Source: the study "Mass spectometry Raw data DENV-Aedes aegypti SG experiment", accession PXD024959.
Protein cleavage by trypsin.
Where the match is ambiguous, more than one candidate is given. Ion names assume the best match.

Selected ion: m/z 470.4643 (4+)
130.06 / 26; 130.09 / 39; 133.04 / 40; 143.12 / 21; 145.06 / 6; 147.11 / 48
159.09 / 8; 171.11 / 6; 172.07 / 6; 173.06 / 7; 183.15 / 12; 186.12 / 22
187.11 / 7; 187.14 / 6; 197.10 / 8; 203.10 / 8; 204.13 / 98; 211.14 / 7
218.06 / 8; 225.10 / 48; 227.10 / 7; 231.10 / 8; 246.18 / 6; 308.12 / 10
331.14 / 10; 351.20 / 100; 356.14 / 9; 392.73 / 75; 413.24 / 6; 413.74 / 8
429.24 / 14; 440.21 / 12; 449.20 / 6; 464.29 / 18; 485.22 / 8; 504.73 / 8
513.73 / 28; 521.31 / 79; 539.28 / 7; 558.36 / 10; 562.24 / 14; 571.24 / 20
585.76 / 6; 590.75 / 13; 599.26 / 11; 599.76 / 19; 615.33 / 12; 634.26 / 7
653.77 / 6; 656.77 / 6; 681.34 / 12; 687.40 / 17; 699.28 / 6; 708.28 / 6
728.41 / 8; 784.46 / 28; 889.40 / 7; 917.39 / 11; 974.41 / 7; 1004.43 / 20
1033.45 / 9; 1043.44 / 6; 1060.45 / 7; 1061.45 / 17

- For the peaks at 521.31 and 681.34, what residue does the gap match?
  Delta = 160.03; match: cysteine (C) with carbamidomethylation (residue mass 160.03).

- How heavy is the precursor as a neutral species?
  Applying (m/z − 1.00728) × 4 yields 1877.828 Da.

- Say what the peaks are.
  y1 +K 147.11; y2 +G 204.13; y3 +F 351.20; y4 +L 464.29; y5 +G 521.31; y6 +C[+57.0215] 681.34; b2 +HS 225.10; b3 +M 356.14; b8 2+ 485.22; b9 2+ +G 513.73; b10 2+ +N[+0.9840] 571.24; b11 2+ +G 599.76; b13 2+ +C[+57.0215]G 708.28; y1-NH3 130.09; y2-H2O 186.12; y2-NH3 187.11; b9-H2O 2+ 504.73; b10-H2O 2+ 562.24; b11-H2O 2+ 590.75; b13-H2O 2+ 699.28; a2 197.10; GL-CO internal 143.12; GN[+0.9840]-CO internal 145.06; GL internal 171.11; GN[+0.9840] internal 173.06; GC[+57.0215] internal 218.06; C[+57.0215]GL internal 331.14; Imm-C(cam) 133.04; Imm-W 159.09

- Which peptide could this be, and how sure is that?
    HSMVDRGWGN[+0.9840]GC[+57.0215]GLFGK 99%

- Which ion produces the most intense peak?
  m/z 351.20 is due to y3, that is, the last 3 residues (FGK), charge 1+.

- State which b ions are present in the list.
  b2, b3, b8, b9, b10, b11 and b13.

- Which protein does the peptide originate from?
  Genome polyprotein (A0A1S6Q9R3, Dengue virus), residues 374 to 390; it is shared, with other genes numbering 376.

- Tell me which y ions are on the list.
  y1, y2, y3, y4, y5 and y6.